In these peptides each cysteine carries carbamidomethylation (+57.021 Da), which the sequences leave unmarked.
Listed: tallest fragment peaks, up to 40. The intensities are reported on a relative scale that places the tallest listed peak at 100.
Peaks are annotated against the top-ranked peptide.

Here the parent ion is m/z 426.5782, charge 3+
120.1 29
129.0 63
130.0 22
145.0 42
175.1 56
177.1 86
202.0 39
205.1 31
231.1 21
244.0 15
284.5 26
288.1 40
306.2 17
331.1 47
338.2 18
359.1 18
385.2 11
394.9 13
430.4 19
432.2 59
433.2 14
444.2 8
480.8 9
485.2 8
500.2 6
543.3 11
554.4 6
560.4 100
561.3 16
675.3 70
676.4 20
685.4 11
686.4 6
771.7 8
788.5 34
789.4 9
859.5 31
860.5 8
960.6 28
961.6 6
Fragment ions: 560.4 = y5, 675.3 = y6, 432.2 = y4, 175.1 = y1, 288.1 = y2, 788.5 = y7, 859.5 = y8, 120.1 = Imm-F, 960.6 = y9, 676.4 = y6 13C, 430.4 = y8^2+, 338.2 = y6^2+, 561.3 = y5 13C, 433.2 = y4 13C, 394.9 = y7^2+, 543.3 = y5-17 or b11-18^2+, 789.4 = y7 13C, 480.8 = y9^2+, 860.5 = y8 13C, 554.4 = y10^2+, 961.6 = y9 13C
Top candidate: LGFTALDKGSLR (99%)
Modified residues: none
Molecular formula: C57H96N16O17
Calculated monoisotopic mass: 1276.7139 Da
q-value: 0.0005
Neutral mass: 1276.713 Da
Order not fixed by the main ion series: L1-G2, G9-S10

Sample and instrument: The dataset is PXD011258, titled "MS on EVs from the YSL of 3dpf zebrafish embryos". Source organism: Danio rerio. For digestion, trypsin was used. For these measurements the instrument was LTQ Orbitrap and fragmentation was done by HCD. Fragment m/z values are accurate only to about 0.5.